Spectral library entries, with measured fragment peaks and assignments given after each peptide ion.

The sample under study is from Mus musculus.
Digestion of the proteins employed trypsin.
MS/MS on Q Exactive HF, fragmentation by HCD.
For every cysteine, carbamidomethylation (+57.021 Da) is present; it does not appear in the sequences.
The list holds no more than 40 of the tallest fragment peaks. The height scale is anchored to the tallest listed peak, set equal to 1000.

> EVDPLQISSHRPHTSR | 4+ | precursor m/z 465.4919
129.07 : 153
129.10 : 286
130.09 : 226
138.09 : 116
147.08 : 217
147.11 : 341
173.13 : 132
175.07 : 140
175.12 : 314 "y1"
183.11 : 1000
183.15 : 419
185.09 : 217
196.14 : 110
197.13 : 175
201.12 : 434 "a2"
211.11 : 231 "b2-H2O"
211.14 : 146
213.09 : 140
214.15 : 116
242.15 : 99
244.09 : 143
244.16 : 214
246.18 : 113
339.20 : 161 "internal PLQ"
341.22 : 824
363.18 : 104
391.17 : 337
430.22 : 212
445.74 : 104 "y7 2+"
462.24 : 103
489.25 : 165 "y8 2+"
490.24 : 510
532.77 : 666 "y9 2+"
555.35 : 143
589.31 : 588 "y10 2+"
597.31 : 269 "y5"
644.83 : 248 "y11-NH3 2+"
653.34 : 613 "y11 2+"
709.88 : 301 "y12 2+"
755.46 : 201
ID confidence: high, 99%

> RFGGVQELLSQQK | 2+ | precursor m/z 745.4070
120.08 : 485 "immonium F"
129.07 : 103
129.10 : 1000 "y1-H2O"
130.09 : 428 "y1-NH3"
131.12 : 251
133.04 : 137
136.08 : 234
147.11 : 555 "y1"
157.10 : 190 "internal GV"
173.13 : 105
175.12 : 300
216.10 : 120 "internal SQ"
223.57 : 99
242.15 : 322
244.16 : 265
248.16 : 123
257.16 : 314 "y2-H2O"
258.14 : 517 "y2-NH3"
275.17 : 292 "y2"
299.17 : 497
319.20 : 119
386.20 : 105 "y3-NH3"
387.70 : 213 "b7 2+"
403.23 : 121 "y3"
490.26 : 346 "y4"
612.25 : 337
707.31 : 312
711.32 : 295
736.90 : 134 "precursor-NH3 2+"
774.39 : 517 "b7"
775.38 : 101
858.40 : 346
887.47 : 561 "b8"
959.43 : 325
972.56 : 440 "a9"
980.42 : 280
1000.55 : 597 "b9"
1087.55 : 300
1187.64 : 327 "a11"
1215.65 : 305 "b11"
ID confidence: high, 99%

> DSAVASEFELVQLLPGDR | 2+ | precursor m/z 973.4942
120.08 : 73 "immonium F"
136.08 : 26
171.11 : 29 "internal AV"
175.12 : 279 "y1"
185.06 : 131 "b2-H2O"
203.07 : 24 "b2"
256.09 : 320 "b3-H2O"
258.14 : 27 "internal SAV"
270.11 : 27 "internal PGD"
274.10 : 288 "b3"
286.14 : 27
304.95 : 41
327.13 : 24
345.14 : 25
345.18 : 32 "a4"
347.17 : 29 "y3"
373.17 : 139 "b4"
426.20 : 27 "b5-H2O"
427.19 : 105 "y4-NH3"
444.22 : 1000 "y4"
498.22 : 41
516.23 : 31
557.30 : 239 "y5"
642.27 : 29 "b7-H2O"
660.29 : 24 "b7"
670.39 : 93 "y6"
677.31 : 35
781.41 : 24 "y7-NH3"
798.44 : 189 "y7"
897.51 : 202 "y8"
936.39 : 29 "b9"
1010.58 : 139 "y9"
1011.61 : 30
1139.63 : 77 "y10"
1286.71 : 201 "y11"
1415.73 : 73 "y12"
1416.74 : 75 "y12 isotope"
1502.79 : 161 "b14"
1503.75 : 143
1573.82 : 169 "y14"
ID confidence: high, 99%